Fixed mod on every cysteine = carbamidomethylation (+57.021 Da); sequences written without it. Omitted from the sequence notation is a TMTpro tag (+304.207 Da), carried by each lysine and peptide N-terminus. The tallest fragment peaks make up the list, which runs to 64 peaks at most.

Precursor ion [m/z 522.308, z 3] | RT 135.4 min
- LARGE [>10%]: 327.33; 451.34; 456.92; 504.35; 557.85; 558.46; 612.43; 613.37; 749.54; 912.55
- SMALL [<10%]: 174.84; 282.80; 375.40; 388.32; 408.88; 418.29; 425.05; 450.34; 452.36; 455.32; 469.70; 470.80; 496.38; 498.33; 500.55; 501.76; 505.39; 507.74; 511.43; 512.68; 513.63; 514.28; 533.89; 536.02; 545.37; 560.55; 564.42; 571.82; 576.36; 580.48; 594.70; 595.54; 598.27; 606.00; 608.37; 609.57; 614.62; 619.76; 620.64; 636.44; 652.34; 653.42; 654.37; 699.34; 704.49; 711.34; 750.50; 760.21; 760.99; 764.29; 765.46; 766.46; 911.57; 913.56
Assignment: ISMLYMAK
Match confidence: secure
Close rivals: none
Modifications: only the fixed ones
Elemental formula: C59[13C]14H123N11[15N]4O17S2
Calculated mass: 1563.9014 Da
Matched intensity: 45%
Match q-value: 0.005
Protein: Shootin-1 (SHTN1, A0MZ66)
Species: Homo sapiens
Observed mass: 1563.902 Da
Order not fixed by the main ion series: S2-L4, M6-A7
Identified fragments: y1 451.34, y3 653.42, y3 2+ 327.33, y4 2+ 408.88, b1 418.29, b4 749.54, b5 912.55, b5 2+ 456.92, b7 2+ 557.85, y2-H2O 504.35, a3 608.37, y1 M+1 452.36, y3 M+1 654.37, b4 M+1 750.50, b5 M+1 913.56

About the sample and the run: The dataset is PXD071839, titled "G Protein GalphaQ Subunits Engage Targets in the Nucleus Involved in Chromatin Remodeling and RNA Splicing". Sampled organism(s): Homo sapiens. Digested with trypsin. How were the spectra acquired? On Orbitrap Fusion, using CID. The fragment scans are low resolution (about ±0.5 m/z).